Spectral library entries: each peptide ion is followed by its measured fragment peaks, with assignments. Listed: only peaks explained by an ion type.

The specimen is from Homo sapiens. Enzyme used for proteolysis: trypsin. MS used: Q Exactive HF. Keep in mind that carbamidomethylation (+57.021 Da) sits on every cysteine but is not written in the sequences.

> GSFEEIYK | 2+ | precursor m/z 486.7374
    117.066 (197) a2
    120.081 (999) immonium F
    136.076 (129) immonium Y
    145.061 (193) b2
    147.113 (269) y1
    243.135 (36) EI internal
    249.124 (159) FE-CO internal
    259.093 (87) EE internal
    277.118 (148) FE internal
    310.176 (363) y2
    372.178 (66) EEI internal
    406.163 (171) FEE internal
    423.262 (89) y3
    477.728 (32) parent-H2O++
    552.305 (222) y4
    681.343 (315) y5
    828.408 (191) y6
Certainty: confident, 99%

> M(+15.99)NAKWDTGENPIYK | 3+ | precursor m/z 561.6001
    129.102 (999) y1-H2O
    136.076 (644) immonium Y
    147.113 (772) y1
    159.092 (227) immonium W
    260.660 (142) y4++
    262.085 (185) b2
    310.177 (592) y2
    374.206 (133) PIY internal
    510.231 (329) y9-NH3++
    520.313 (362) y4
    634.359 (159) y5
    820.427 (296) y7
    1036.499 (131) y9
Certainty: confident, 99%